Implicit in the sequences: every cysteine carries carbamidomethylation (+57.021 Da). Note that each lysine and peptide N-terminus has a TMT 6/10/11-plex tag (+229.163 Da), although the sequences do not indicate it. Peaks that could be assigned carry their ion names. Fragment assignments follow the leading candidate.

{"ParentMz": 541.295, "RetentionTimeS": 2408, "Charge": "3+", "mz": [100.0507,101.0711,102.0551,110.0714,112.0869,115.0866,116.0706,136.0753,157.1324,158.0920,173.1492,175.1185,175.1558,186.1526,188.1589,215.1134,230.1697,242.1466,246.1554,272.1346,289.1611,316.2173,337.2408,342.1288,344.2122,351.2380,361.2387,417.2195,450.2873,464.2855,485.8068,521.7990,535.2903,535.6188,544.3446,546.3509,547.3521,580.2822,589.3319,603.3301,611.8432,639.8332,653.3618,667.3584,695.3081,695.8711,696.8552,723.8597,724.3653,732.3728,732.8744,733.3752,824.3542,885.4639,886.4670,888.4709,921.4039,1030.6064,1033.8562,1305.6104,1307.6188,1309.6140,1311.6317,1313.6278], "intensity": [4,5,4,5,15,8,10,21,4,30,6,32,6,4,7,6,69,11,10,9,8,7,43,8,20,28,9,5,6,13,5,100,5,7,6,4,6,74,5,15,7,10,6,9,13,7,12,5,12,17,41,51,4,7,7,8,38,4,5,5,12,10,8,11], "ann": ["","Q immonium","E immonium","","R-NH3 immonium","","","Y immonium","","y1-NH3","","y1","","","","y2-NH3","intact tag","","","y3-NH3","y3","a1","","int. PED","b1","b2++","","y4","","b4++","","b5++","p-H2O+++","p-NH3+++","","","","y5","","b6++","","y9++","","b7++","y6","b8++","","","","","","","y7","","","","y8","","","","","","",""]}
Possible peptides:
- NKPEDYQGGR - 0.99
Mods: only the fixed ones | Chemical formula: C64[13C]8H114N18[15N]2O22 | Monoisotopic mass: 1620.8626 Da | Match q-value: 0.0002 | Source protein: Protein disulfide-isomerase A6 (Pdia6, Q922R8) | Protein's organism: Mus musculus | Observed mass: 1620.863 Da

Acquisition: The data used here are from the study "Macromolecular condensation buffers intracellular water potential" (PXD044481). In terms of species, the sample is from Mus musculus. Lysis in urea, Lys-C/trypsin digestion, TMT10plex labelling, pooled, basic pH reverse-phase fractionation into 18 fractions, nanoLC-MS/MS on Q Exactive Plus, data-dependent acquisition. The sample: material: primary lung fibroblasts; tmt channels: control, hypoosmotic, hyperosmotic, low temperature, high temperature (duplicates) mixed in one run. The digest was prepared with trypsin. Fragmented by HCD.